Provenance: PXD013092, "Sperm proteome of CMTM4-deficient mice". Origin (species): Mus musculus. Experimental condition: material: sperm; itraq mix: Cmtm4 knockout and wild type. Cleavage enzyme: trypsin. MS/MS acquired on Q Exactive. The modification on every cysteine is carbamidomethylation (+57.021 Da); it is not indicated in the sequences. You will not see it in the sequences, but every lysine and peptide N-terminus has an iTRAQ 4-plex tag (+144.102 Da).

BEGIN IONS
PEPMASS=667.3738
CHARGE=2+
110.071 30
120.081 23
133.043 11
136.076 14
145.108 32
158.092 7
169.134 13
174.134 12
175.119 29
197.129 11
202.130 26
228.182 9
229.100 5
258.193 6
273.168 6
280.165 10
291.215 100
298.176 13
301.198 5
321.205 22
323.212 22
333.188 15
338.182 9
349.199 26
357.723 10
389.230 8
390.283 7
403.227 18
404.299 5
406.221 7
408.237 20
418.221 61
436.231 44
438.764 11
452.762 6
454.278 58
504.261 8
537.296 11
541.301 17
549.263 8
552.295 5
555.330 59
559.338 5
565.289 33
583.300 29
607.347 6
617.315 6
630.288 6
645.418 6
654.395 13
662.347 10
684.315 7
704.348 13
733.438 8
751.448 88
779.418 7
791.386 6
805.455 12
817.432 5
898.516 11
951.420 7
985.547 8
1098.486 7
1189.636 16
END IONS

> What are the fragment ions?
F immonium 120.081; Y immonium 136.076; cleaved tag 145.108; internal-PV-CO 169.134; a1 174.134; internal-PV 197.129; b1 202.130; internal-PVT-H2O 280.165; y1 291.215; internal-PVT 298.176; a2 321.205; b2 349.199; a3 408.237; b3-H2O 418.221; b3 436.231; y2 454.278; y3 555.330; b4-H2O 565.289; b4 583.300; y4 654.395; b5-H2O 662.347; y5-H2O 733.438; y5 751.448; b6 779.418; y6 898.516; y7 985.547

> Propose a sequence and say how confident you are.
GFSFPVTYK [99%]